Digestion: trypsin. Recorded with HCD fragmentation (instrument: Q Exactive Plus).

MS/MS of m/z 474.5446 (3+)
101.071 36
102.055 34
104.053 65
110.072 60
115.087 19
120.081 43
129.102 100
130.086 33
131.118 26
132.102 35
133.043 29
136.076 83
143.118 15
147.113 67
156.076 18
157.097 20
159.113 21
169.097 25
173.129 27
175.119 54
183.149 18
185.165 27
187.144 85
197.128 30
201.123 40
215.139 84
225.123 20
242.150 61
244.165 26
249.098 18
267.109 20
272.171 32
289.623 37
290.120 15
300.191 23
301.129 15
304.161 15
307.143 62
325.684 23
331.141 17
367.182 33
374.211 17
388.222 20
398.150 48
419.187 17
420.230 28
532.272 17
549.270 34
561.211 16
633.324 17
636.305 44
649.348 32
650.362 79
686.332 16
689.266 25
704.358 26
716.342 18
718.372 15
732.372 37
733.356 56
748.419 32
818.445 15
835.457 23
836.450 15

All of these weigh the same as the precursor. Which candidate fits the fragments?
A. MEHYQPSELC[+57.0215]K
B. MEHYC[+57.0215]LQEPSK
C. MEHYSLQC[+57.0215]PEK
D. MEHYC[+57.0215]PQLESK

A

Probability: 0.99
Ions assigned: imm Q (101.071), imm E (102.055), imm M (104.053), imm H (110.072), y1-H2O+ (129.102), y1-NH3+ (130.086), imm C(cam) (133.043), imm Y (136.076), y1+ (147.113), y2-NH3+ (290.120), y2+ (307.143), y6++ (367.182), b3+ (398.150), y3+ (420.230), y4+ (549.270), b4+ (561.211), y5+ (636.305), b5+ (689.266), y6+ (733.356)